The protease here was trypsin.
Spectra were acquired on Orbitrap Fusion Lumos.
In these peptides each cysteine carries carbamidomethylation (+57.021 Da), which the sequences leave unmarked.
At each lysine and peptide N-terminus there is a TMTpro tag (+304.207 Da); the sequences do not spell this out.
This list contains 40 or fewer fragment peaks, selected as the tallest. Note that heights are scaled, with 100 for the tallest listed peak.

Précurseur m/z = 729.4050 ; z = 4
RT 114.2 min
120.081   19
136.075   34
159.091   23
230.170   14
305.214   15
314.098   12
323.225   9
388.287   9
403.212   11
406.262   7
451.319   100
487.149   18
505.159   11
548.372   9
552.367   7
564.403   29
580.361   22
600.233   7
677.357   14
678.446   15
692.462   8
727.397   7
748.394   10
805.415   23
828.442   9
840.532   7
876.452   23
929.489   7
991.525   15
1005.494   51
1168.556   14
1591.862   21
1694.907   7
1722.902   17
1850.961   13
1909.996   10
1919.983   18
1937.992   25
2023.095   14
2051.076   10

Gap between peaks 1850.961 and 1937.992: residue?
Measured gap 87.031 versus residue mass 87.032: a match to serine (S).

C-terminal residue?
K = lysine.

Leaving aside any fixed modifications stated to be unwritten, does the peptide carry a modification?
No.

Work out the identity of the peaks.
451.319: y1
564.403: y2
678.446: y3
991.525: b6
1591.862: b11
1722.902: b12
1850.961: b13
1937.992: b14
2051.076: b15
1919.983: b14-H2O
406.262: a1
1694.907: a12
1909.996: a14
2023.095: a15
136.075: imm(Y)
159.091: imm(W)
305.214: whole tag

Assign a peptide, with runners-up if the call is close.
ELTDLDYRPIAMQSLWNIK
P(correct): 99%
Further peaks fit a co-eluting peptide: WGEAGAEYVVESTGVFTTM[Oxidation]EK [z=4] - y2 580.361, b3 677.357, y3 727.397, b4 748.394, b5 805.415, y4 828.442, b6 876.452, y5 929.489, b7 1005.494, b8 1168.556